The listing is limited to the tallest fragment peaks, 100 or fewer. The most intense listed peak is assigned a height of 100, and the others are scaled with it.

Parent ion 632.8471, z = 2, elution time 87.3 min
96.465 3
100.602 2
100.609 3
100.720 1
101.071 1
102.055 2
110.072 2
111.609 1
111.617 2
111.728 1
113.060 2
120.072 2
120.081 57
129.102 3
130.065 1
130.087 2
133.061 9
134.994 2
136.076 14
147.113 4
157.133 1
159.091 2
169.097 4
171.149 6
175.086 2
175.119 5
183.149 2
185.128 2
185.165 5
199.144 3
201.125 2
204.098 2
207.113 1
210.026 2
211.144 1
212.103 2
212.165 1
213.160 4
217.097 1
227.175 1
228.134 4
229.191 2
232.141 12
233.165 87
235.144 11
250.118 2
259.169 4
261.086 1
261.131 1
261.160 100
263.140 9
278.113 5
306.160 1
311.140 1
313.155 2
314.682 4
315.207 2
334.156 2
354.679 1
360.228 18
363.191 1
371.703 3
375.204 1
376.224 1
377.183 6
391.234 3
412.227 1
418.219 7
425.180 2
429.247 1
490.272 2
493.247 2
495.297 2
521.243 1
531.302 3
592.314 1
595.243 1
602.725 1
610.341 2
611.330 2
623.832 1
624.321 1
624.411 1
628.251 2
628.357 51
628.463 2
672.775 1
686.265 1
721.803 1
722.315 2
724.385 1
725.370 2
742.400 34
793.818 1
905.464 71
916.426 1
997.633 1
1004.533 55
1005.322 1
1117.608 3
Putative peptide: FLVYNPLWGR
ID confidence: 0.99
Modifications: none | Formula: C63H89N15O13 | Matched intensity: 81% | Observed mass: 1263.680 Da | Residues the ladder does not order: none
Matched peaks: 120.081 Imm-F; 136.076 Imm-Y; 159.091 Imm-W; 175.119 y1; 183.149 internal PL-CO; 185.165 internal LV-CO; 211.144 internal PL; 212.103 internal NP; 213.160 internal LV; 232.141 y2; 233.165 a2; 235.144 internal VY-CO; 250.118 internal YN-CO; 261.160 b2; 263.140 internal VY; 278.113 internal YN; 314.682 y5++; 360.228 b3; 363.191 y6-NH3++; 371.703 y6++; 376.224 internal LVY; 377.183 internal VYN; 418.219 y3; 531.302 y4; 611.330 y5-NH3; 628.357 y5; 725.370 y6-NH3; 742.400 y6; 905.464 y7; 1004.533 y8; 1117.608 y9

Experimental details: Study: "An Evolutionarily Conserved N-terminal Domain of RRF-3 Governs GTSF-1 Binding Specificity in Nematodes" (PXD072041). Species in the dataset: Caenorhabditis briggsae and Pristionchus pacificus. Recorded for this sample: material: whole animals (gravid adults); genotype: wild type; treatment: IgG control (rabbit IgG); time: adult; extract: immunoprecipitation. Protease used: trypsin. Acquisition details: instrument Q Exactive Plus, fragmentation HCD.